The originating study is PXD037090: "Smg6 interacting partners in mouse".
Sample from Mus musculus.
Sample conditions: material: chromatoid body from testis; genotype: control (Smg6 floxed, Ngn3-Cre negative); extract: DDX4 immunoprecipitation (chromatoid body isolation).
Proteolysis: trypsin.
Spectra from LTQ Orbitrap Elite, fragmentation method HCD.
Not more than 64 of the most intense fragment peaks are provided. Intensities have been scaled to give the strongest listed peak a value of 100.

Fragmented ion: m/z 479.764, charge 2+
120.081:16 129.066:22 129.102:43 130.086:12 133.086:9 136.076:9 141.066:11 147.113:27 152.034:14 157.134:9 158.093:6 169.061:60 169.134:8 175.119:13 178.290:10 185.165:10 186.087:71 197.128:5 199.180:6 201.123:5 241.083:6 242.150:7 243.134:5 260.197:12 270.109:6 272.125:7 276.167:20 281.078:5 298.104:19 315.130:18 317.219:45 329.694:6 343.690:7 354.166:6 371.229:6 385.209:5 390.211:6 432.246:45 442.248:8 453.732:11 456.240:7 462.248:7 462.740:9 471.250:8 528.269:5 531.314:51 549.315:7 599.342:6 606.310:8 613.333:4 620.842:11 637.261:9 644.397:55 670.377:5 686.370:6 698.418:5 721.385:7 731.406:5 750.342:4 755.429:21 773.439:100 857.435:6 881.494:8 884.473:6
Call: GQELVDGLK, 0.99
Modified residues: none | Share of listed intensity explained: 64%
Ions assigned:
120.081 16 ?
129.066 22 ?
129.102 43 y1-H2O
130.086 12 y1-NH3
133.086 9 ?
136.076 9 ?
141.066 11 ?
147.113 27 y1
152.034 14 ?
157.134 9 ?
158.093 6 a2
169.061 60 b2-NH3
169.134 8 ?
175.119 13 ?
178.290 10 ?
185.165 10 ?
186.087 71 b2
197.128 5 ?
199.180 6 ?
201.123 5 ?
241.083 6 ?
242.150 7 ?
243.134 5 int. EL
260.197 12 y2
270.109 6 ?
272.125 7 int. VDG
276.167 20 ?
281.078 5 ?
298.104 19 b3-NH3
315.130 18 b3
317.219 45 y3
329.694 6 ?
343.690 7 ?
354.166 6 ?
371.229 6 ?
385.209 5 int. LVDG
390.211 6 ?
432.246 45 y4
442.248 8 y8-H2O++
453.732 11 ?
456.240 7 ?
462.248 7 ?
462.740 9 ?
471.250 8 parent-NH3++
528.269 5 ?
531.314 51 y5
549.315 7 ?
599.342 6 ?
606.310 8 ?
613.333 4 ?
620.842 11 ?
637.261 9 ?
644.397 55 y6
670.377 5 ?
686.370 6 ?
698.418 5 ?
721.385 7 ?
731.406 5 ?
750.342 4 ?
755.429 21 y7-H2O
773.439 100 y7
857.435 6 ?
881.494 8 ?
884.473 6 y8-NH3